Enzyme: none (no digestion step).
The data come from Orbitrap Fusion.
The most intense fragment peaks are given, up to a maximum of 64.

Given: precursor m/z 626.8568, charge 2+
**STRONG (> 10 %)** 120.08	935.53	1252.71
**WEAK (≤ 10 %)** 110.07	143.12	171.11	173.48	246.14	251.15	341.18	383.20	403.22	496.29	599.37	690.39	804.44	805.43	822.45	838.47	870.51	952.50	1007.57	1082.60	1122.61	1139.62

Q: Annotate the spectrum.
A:
* 246.14 = y2 +NI
* 383.20 = y3 +H
* 496.29 = y4 +L
* 838.47 = y7 +DKV
* 935.53 = y8 +P
* 1082.60 = y9 +F
* 171.11 = b2 +GI
* 870.51 = b8
* 1007.57 = b9 +H
* 143.12 = a2
* 1252.71 = precursor
* 341.18 = internal-PDK
* 690.39 = internal-PDKVLH
* 110.07 = imm H
* 120.08 = imm F

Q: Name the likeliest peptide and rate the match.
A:
* GIFPDKVLHNI (prob. 0.98)